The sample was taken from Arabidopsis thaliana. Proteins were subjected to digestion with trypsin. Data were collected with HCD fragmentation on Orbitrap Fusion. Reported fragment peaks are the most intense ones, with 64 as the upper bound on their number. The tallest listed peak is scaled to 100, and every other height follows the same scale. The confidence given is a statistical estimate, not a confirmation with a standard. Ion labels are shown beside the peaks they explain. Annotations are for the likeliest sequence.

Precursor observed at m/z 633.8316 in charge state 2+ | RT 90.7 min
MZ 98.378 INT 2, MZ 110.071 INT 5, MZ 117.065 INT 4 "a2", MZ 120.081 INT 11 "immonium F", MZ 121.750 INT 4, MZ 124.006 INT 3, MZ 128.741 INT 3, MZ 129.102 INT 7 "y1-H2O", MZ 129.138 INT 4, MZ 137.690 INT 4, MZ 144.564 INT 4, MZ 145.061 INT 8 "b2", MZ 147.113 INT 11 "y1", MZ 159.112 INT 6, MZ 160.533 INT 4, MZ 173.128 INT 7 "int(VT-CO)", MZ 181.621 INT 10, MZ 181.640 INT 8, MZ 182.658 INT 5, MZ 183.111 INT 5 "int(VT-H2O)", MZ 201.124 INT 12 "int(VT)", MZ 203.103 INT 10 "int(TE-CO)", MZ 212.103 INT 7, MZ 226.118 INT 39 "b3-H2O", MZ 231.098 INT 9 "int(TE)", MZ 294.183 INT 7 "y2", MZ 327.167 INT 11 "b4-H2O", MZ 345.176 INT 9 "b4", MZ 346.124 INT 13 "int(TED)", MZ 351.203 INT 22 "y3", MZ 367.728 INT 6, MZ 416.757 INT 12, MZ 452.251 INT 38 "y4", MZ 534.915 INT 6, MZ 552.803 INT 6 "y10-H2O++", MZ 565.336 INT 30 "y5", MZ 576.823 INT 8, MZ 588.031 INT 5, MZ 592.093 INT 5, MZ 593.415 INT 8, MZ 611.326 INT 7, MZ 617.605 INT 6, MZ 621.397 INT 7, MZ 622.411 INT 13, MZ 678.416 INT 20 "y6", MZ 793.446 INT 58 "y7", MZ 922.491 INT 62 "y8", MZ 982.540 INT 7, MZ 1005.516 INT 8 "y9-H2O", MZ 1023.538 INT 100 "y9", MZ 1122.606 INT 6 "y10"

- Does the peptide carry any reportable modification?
  No reportable modification.

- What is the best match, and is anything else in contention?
  GSVTEDILTGFK (confident, 99%)